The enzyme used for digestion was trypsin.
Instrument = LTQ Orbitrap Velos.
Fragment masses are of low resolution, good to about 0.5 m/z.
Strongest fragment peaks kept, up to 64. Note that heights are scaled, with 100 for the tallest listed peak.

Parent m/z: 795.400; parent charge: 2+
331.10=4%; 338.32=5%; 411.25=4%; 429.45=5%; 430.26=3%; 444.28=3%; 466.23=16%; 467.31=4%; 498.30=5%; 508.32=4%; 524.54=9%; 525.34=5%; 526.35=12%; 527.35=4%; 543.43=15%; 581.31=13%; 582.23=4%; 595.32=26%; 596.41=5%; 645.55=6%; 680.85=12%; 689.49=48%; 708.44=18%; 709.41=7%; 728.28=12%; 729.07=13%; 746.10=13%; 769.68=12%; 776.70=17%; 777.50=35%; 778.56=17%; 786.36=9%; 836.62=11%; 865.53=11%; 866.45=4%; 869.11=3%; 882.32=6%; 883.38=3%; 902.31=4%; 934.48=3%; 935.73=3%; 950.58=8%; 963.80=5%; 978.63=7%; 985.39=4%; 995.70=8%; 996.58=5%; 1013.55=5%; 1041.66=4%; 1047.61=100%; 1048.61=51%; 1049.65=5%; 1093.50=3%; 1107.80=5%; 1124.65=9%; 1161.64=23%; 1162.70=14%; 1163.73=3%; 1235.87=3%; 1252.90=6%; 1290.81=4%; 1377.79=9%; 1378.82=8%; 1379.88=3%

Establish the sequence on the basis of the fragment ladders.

The precursor ion at m/z 795.400 carries charge 2+, so its neutral mass is 1588.785 Da.

The y ladder begins at 19.018 (water plus a proton) and is read from the C-terminus:
y2 338.32: +319.30 = a gap that may be R + Y (this step gives no order)
y3 466.23: +127.91 = K/Q
y4 595.32: +129.09 = E
y5 708.44: +113.12 = L/I
y6 836.62: +128.18 = K/Q
y7 950.58: +113.96 = N
y8 1047.61: +97.03 = P
y9 1161.64: +114.03 = N
y10 1290.81: +129.17 = E
y11 1377.79: +86.98 = S
MH+ exceeds the last y ion by 212.00, corresponding to a gap that may be D + P, or L/I + V (this step gives no order)

With a proton (1.007) as the starting point, the b ladder from the N-terminus reads:
b? 429.45: +428.44 = a gap (residues unknown)
b? 543.43: +113.98 = N
b? 995.70: +452.27 = a gap (residues unknown)
b? 1124.65: +128.95 = E
From the last b ion to the whole peptide (MH+, less water): 447.13 = a gap (residues unknown)

The steps fix [gap 212.00]SENPN(K/Q)LE(K/Q)[gap 319.30], where a mass stands for residues that they leave open. I and L are not distinguished.

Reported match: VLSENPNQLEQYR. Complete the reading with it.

212.00 Da is VL, whose residues add up to 212.152.
319.30 Da is YR, whose residues add up to 319.164.
The whole peptide comes to 1588.785 Da, against 1588.785 measured.

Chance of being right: 0.99
Peak assignments: 338.32 is y2, 411.25 is b4-H2O, 429.45 is b4, 466.23 is y3, 467.31 is y3 iso1, 524.54 is y8^2, 526.35 is b5-NH3, 527.35 is b5-NH3 iso1, 543.43 is b5, 581.31 is y9^2, 595.32 is y4, 596.41 is y4 iso1, 689.49 is y11^2, 708.44 is y5, 709.41 is y5 iso1, 746.10 is y12^2, 786.36 is parent-H2O^2, 836.62 is y6, 865.53 is b8-NH3, 866.45 is b8-NH3 iso1, 950.58 is y7, 978.63 is b9-NH3, 995.70 is b9, 996.58 is b9 iso1, 1047.61 is y8, 1048.61 is y8 iso1, 1124.65 is b10, 1161.64 is y9, 1162.70 is y9 iso1, 1290.81 is y10, 1377.79 is y11, 1378.82 is y11 iso1